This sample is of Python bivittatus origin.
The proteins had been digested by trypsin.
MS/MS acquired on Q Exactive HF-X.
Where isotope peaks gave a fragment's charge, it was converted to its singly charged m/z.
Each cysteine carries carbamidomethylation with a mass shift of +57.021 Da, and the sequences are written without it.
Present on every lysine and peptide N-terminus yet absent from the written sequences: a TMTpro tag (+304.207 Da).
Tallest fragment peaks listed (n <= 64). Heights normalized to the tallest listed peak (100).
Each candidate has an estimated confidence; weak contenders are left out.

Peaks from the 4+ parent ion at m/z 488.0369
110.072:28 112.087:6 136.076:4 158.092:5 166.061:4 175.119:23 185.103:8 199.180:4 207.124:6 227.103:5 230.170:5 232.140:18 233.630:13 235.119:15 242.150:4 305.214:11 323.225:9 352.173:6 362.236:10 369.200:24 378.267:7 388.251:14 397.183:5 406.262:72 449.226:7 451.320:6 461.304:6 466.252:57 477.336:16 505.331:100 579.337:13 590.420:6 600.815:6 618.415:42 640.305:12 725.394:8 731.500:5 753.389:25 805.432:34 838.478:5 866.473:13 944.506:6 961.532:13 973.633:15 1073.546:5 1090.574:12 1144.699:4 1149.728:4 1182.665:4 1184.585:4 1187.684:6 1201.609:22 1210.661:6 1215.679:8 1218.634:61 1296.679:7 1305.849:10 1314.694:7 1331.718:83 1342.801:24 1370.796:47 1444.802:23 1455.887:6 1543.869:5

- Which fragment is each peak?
  immonium H	110.07
immonium R-NH3	112.09
y1-NH3	158.09
y1	175.12
y3++	185.10
internal-PH-CO	207.12
internal-PE	227.10
y2	232.14
y4++	233.63
internal-PH	235.12
internal-IQ	242.15
cleaved tag	305.21
y3-NH3	352.17
y3	369.20
a1	378.27
b1	406.26
y4-NH3	449.23
y4	466.25
a2	477.34
b2	505.33
y5	579.34
a3	590.42
y10-H2O++	600.82
b3	618.42
b4	731.50
y7	805.43
y8-NH3	944.51
y8	961.53
y9-NH3	1073.55
y9	1090.57
b7	1144.70
y10-NH3	1201.61
y10	1218.63
y11-NH3	1314.69
y11	1331.72
a9	1342.80
b9	1370.80
y12	1444.80
y13	1543.87

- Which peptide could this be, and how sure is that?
    TVIIQERPEIPHGR | very strong

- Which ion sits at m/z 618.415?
  m/z: 618.415 | Ion: b3 | Description: the first 3 residues (TVI), charge 1+

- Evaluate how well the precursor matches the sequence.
  The theoretical value, m/z 488.0367, yields a relative error of +0.3 ppm.

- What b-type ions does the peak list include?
  b1, b2, b3, b4, b7 and b9.